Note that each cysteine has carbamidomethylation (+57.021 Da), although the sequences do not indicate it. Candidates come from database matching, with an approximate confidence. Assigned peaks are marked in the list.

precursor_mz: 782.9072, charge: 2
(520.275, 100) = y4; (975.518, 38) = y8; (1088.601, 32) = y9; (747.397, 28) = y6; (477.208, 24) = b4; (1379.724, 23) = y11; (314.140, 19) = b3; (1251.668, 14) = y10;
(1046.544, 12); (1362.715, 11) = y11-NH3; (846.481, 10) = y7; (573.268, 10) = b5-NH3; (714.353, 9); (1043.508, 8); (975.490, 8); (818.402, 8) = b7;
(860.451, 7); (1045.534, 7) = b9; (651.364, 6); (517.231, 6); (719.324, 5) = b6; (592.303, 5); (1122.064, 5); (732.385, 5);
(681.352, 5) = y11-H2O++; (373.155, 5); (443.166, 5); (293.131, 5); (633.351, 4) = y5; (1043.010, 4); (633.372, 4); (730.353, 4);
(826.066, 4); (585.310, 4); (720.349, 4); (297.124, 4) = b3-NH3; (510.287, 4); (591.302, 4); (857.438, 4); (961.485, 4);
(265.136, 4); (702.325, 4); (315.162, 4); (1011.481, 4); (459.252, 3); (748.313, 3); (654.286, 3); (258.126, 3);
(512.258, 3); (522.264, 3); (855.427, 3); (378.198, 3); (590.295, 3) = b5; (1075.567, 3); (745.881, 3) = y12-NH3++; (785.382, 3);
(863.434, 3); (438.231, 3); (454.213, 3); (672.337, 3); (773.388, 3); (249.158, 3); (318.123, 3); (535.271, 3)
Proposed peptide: GQQYIEVNIPEFK
Confidence in the match: 0.99
Modified residues: none; Molecular formula: C72H109N17O22; Calculated mass: 1563.7933 Da; Error: +4.2 ppm; Share of listed intensity explained: 64%; Bonds covered: 8 of 12; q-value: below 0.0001; Source protein: Murein L,D-transpeptidase YcbB/YkuD (SAMN05444388_102545, A0A1M5JI62); Location: 312-324; Protein's organism: Flavobacterium johnsoniae; Precursor neutral mass: 1563.800 Da; Order not shown by the fragments: G1-Q2, P10-K13

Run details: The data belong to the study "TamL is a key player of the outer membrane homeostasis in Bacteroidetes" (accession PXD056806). In terms of species, the sample is from Flavobacterium johnsoniae. The sample: medium: CYE medium. The enzyme used for digestion was trypsin. Spectra were acquired on timsTOF Pro.